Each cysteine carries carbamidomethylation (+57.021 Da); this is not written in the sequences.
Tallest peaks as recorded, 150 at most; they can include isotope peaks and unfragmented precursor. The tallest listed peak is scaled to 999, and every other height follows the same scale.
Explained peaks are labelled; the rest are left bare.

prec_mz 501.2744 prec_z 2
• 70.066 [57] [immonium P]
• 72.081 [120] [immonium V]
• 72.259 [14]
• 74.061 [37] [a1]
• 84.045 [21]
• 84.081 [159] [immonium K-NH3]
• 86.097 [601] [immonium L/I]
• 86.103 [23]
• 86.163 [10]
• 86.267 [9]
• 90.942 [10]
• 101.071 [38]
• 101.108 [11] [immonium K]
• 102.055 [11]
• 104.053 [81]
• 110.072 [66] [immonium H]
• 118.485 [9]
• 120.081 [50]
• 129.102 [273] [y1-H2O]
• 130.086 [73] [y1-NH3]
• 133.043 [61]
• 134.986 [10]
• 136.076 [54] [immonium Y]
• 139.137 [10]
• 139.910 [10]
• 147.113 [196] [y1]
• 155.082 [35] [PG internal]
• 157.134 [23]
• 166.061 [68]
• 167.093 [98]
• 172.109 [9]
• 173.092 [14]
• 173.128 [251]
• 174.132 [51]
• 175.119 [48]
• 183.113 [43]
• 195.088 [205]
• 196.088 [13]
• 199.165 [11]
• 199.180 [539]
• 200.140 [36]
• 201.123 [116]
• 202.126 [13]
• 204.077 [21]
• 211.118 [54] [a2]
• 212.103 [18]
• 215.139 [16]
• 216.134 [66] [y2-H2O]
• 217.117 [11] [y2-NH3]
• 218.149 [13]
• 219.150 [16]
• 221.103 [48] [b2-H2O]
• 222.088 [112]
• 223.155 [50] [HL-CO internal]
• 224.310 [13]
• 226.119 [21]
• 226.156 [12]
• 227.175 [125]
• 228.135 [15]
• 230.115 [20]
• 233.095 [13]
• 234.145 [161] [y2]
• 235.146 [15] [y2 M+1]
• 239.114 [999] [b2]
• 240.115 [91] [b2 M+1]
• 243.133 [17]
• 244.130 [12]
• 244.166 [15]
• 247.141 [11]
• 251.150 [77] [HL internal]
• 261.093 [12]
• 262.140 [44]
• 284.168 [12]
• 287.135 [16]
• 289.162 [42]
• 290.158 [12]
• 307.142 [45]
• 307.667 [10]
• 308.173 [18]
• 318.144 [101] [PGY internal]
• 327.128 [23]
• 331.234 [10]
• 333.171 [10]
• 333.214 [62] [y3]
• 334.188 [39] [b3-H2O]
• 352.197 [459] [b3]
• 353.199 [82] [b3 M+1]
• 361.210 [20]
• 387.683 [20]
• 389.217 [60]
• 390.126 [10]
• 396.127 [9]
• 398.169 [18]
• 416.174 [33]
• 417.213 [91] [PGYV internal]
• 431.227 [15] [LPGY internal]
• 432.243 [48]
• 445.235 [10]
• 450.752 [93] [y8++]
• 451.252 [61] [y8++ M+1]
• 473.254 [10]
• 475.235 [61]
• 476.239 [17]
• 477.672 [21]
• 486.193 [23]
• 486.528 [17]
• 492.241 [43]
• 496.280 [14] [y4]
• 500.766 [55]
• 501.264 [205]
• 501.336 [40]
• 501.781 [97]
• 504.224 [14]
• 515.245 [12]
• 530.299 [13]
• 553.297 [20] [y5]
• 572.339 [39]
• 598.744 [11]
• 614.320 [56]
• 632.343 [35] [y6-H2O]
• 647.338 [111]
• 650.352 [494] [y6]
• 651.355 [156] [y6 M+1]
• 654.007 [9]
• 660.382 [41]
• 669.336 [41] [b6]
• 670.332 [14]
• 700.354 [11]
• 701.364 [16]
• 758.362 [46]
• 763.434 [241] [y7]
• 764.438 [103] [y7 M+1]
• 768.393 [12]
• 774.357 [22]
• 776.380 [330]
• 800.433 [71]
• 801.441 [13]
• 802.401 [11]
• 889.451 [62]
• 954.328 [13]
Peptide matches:
1. THLPGYVSK - very high, 99%
Theoretical neutral mass: 1000.5342 Da; Intensity explained: 55%; Organism: Psylliodes chrysocephalus; Measured neutral mass: 1000.534 Da; Order taken from the database: none
Looks chimeric with: LIESQAVDK [z=2] - b2 227.175, y2 262.140, y3 361.210, y4 432.243, y6 647.338, y7 776.380

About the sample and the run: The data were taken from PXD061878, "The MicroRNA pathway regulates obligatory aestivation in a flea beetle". Material from Psylliodes chrysocephalus was analysed. Recorded for this sample: material: whole body, adult females (pool of 4). Cleaved with trypsin. Instrument: Q Exactive; fragmentation: HCD.